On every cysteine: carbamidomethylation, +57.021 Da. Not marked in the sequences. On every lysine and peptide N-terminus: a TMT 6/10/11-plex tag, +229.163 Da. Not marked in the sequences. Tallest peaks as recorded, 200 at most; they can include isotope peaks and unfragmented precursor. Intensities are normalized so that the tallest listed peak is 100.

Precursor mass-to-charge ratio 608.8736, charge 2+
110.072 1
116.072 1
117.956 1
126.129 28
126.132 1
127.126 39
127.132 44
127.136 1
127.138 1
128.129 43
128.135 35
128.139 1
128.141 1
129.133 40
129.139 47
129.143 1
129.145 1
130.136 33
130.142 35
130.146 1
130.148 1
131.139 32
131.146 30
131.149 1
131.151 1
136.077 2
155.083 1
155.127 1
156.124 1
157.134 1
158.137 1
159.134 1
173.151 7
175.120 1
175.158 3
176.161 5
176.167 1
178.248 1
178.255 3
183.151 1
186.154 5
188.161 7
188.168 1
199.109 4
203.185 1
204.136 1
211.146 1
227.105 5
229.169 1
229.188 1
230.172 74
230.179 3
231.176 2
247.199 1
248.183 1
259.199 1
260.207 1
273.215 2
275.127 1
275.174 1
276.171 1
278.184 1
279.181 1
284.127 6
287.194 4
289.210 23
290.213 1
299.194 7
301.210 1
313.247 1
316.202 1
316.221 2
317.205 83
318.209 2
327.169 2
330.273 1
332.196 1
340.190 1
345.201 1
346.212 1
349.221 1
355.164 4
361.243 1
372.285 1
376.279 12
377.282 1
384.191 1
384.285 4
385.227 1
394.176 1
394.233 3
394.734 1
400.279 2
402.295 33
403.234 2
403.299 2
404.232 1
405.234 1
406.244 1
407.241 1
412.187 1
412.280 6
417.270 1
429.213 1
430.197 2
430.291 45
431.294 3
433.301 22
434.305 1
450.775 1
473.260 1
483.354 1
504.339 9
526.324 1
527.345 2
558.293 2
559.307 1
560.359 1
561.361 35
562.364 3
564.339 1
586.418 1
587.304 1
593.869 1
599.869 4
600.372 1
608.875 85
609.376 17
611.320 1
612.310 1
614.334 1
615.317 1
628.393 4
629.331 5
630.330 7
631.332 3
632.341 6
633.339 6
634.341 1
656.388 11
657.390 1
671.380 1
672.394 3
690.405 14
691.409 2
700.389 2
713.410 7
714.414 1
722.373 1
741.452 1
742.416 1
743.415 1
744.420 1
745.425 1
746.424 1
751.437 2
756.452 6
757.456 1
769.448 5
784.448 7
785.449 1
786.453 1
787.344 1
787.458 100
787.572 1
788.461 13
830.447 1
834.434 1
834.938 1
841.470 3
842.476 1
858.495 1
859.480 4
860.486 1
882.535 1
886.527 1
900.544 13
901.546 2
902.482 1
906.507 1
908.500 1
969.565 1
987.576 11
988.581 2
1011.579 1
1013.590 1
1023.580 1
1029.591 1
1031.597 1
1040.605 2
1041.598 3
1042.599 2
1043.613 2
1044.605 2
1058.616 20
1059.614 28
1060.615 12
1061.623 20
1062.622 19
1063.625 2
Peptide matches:
- SLPEGAGK	high, 99%
Molecular formula: C48[13C]8H95N11[15N]2O16
Monoisotopic mass: 1215.7229 Da
Precursor mass error: +8.0 ppm
Matched intensity: 79%
Backbone bonds with an ion: 7 of 7
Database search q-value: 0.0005
Source protein: Electron transfer flavoprotein alpha/beta-subunit (Dhaf_2775, B8FX80)
Observed mass: 1215.733 Da
Specificity: one end was not made by the enzyme
Residues whose order the peaks leave open: none
Labelled peaks:
ion	m/z
y6	787.46
prec(2+)	608.88
b1	317.21
tag ion	230.17
tag reporter	129.14
b2	430.29
tag reporter	127.13
tag reporter	128.13
tag reporter	129.13
tag reporter	127.13
tag reporter	128.14
tag reporter	130.14
y4	561.36
tag reporter	130.14
a2	402.30
tag reporter	131.14
tag reporter	131.15
tag reporter	126.13
a1	289.21
y2	433.30
prec(2+) isotope	609.38
y5	690.41
y6 isotope	788.46
y7	900.54
y1	376.28
b4	656.39
y3	504.34
b5	713.41
b6	784.45
int(PEG)	284.13
b2-18	412.28
a6	756.45
y6-18	769.45
int(PE)	227.11
a4	628.39
prec-18(2+)	599.87
int(PE-28)	199.11
int(PEGA)	355.16
y5-18	672.39
y6(2+)	394.23
b7	841.47
b2 isotope	431.29
y4 isotope	562.36
tag ion isotope	231.18
b1 isotope	318.21
b3	527.35
a2 isotope	403.30
y7 isotope	901.55
y5 isotope	691.41
y2 isotope	434.31
int(PEGAG)	412.19
tag reporter	129.14
int(LP)	211.15
tag reporter	128.14
tag reporter	127.14
b4 isotope	657.39
tag reporter	130.15
b6 isotope	785.45
tag reporter	127.14
tag reporter	129.15
tag reporter	131.15
y7-18	882.54
y7(2+)	450.78
tag reporter	130.15
tag reporter	128.14
tag reporter	126.13
y1 isotope	377.28
y6-18(2+)	385.23
b5 isotope	714.41
a1 isotope	290.21
int(LP-28)	183.15
b7 isotope	842.48
b6 2nd isotope	786.45
a6 isotope	757.46
int(LPE)	340.19
tag reporter	131.15
prec-18(2+) isotope	600.37
y6(2+) isotope	394.73

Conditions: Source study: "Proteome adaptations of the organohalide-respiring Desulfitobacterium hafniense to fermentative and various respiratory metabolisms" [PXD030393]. Source species: Desulfitobacterium hafniense DCB-2. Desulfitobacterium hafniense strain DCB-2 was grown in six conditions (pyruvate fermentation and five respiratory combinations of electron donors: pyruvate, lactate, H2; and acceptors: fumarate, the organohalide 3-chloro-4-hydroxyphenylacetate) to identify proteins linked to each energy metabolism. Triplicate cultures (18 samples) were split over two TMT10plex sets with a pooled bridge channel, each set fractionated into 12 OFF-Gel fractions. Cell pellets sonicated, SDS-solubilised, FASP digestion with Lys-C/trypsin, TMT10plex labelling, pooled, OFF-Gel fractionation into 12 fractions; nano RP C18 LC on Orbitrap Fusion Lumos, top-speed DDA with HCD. Experimental condition: strain: DCB-2; material: cells; extract: OFF-Gel peptide fraction; fraction: 07. Protein cleavage by trypsin. Acquisition: HCD on Orbitrap Fusion Lumos.